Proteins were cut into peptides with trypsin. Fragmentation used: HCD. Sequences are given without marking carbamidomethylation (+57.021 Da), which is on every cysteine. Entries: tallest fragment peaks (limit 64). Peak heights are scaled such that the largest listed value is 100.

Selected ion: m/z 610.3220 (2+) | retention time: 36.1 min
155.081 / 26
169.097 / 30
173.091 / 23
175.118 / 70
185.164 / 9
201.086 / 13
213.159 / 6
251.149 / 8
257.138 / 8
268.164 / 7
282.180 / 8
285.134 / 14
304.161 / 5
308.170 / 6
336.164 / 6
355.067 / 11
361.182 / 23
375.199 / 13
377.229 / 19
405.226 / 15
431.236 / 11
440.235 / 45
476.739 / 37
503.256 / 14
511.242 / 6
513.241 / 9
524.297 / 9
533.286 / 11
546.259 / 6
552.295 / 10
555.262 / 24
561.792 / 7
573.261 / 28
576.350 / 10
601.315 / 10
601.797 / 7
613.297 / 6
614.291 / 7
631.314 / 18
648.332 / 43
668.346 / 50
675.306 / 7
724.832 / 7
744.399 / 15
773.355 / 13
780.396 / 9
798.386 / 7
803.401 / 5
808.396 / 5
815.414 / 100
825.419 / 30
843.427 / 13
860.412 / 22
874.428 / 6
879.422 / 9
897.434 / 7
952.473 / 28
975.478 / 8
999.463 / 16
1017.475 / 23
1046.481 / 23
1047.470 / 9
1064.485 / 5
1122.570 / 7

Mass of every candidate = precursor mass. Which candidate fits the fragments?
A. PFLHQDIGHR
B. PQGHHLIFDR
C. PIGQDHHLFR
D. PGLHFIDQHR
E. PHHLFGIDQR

D
Matched b and y ions stand at 3 for A, 3 for B, 7 for C, 15 for D and 3 for E.

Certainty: near certain
Interpreted peaks: y1 = 175.118; y3 = 440.235; y4 = 555.262; y5 = 668.346; y6 = 815.414; y7 = 952.473; y7 2+ = 476.739; y8 2+ = 533.286; y9 = 1122.570; y9 2+ = 561.792; b2 = 155.081; b3 = 268.164; b4 = 405.226; b5 = 552.295; b7 = 780.396; y6-NH3 = 798.386; a4 = 377.229; a5 = 524.297; precursor-H2O 2+ = 601.315; int. LH = 251.149; int. HF-CO = 257.138; int. HF = 285.134; int. GLH = 308.170; int. HFID = 513.241